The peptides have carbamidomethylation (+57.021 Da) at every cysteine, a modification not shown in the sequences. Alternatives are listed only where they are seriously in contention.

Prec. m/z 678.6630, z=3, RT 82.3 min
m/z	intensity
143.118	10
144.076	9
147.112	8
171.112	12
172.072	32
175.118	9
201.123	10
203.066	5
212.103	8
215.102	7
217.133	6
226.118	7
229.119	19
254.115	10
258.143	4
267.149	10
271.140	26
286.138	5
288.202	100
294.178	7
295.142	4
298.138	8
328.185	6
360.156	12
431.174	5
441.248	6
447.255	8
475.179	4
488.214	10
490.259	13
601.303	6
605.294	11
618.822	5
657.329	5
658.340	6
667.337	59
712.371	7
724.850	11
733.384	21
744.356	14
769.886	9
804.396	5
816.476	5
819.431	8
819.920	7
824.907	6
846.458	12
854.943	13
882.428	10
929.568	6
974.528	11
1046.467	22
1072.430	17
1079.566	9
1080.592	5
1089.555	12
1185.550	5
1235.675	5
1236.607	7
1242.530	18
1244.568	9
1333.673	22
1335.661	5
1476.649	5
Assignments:
144.076: a(2)
172.072: b(2)
175.118: y(1)
201.123: internal SL
203.066: internal DS
215.102: internal VD
229.119: internal LD
254.115: b(3)-NH3
271.140: b(3)
288.202: y(2)
360.156: internal DPF
431.174: internal DSLD
475.179: internal DPFD
488.214: internal PFDQ
490.259: y(4)
605.294: y(5)
618.822: y(10)++
658.340: y(11)-H2O++
667.337: y(11)++
724.850: y(12)++
733.384: y(6)
824.907: y(14)++
846.458: y(7)
882.428: y(15)++
974.528: y(8)
1089.555: y(9)
1236.607: y(10)
1333.673: y(11)
Sequence: NGVDSLDPFDQIKDSDIR (high, 99%)
Chemical formula: C86H136N24O33
Calculated monoisotopic mass: 2032.9702 Da
Mass error: -1.5 ppm
Bonds covered: 14 of 17
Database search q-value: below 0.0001
Measured neutral mass: 2032.967 Da
Residues whose order the peaks leave open: N1-G2, S5-L6, S15-D16

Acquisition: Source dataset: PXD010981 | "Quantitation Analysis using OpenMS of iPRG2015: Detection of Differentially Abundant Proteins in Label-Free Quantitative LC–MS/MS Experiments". The sample material stems from Saccharomyces cerevisiae. Yeast tryptic digest (200 ng) spiked with six protein digests; reduced, iodoacetamide-alkylated, trypsin digested; 110 min C18 nanoLC gradient on Easy-nLC 1000; Q Exactive DDA top-10 HCD, profile mode. Sample conditions: strain: S288c (ATCC 204508); material: tryptic digest of whole cells with spiked-in protein digests; spike-in mixture: sample 1. The protease used was trypsin. The measurements used Q Exactive as the mass spectrometer and HCD for fragmentation.